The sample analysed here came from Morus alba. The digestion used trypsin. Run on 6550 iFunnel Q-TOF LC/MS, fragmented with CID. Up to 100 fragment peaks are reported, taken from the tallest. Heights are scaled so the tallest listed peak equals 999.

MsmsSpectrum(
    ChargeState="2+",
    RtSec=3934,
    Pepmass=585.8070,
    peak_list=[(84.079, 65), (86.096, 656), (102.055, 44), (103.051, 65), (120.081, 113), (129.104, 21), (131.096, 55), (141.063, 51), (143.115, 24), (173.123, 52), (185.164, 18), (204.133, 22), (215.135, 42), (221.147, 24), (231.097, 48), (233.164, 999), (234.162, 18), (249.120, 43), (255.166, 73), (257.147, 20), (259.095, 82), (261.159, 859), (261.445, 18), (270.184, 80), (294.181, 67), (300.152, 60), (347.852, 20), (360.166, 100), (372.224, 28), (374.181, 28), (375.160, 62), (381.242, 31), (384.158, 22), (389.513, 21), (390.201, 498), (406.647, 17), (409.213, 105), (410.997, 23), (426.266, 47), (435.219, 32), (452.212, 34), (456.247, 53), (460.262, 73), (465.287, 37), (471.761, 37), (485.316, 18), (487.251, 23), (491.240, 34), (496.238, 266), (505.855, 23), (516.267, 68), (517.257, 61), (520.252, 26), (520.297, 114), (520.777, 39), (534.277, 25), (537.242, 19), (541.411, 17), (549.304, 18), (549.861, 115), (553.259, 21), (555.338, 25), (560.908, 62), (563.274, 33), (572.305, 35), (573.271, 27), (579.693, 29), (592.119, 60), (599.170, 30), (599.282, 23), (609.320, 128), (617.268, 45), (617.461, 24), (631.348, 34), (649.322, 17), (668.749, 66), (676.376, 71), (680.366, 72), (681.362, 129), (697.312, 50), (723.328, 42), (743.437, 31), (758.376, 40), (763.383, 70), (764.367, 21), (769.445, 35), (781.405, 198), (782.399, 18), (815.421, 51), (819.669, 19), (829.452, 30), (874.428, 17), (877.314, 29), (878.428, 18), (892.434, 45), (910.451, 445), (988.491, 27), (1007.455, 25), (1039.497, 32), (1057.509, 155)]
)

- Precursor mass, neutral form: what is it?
  From (m/z − 1.00728) × 2 we get 1169.599 Da.

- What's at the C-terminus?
  K (lysine).

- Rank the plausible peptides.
  LFETALSDFK
P(correct): 99%

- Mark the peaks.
  K-NH3 immonium 84.079 | L/I immonium 86.096 | E immonium 102.055 | F immonium 120.081 | int(ET) 231.097 | a2 233.164 | b2 261.159 | y2 294.181 | b3 390.201 | y3 409.213 | b4 491.240 | y4 496.238 | y9-H2O++ 520.252 | y5 609.320 | y6 680.366 | y7-H2O 763.383 | y7 781.405 | y8-H2O 892.434 | y8 910.451 | y9-H2O 1039.497 | y9 1057.509

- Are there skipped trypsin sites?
  Missed sites: 0.

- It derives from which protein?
  26S proteasome non-ATPase regulatory subunit 11 (L484_020511, W9SB87, Morus notabilis), residues 303 to 312.

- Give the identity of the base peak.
  That peak, m/z 233.164, is a2: the first 2 residues (LF), charge 1+, minus CO.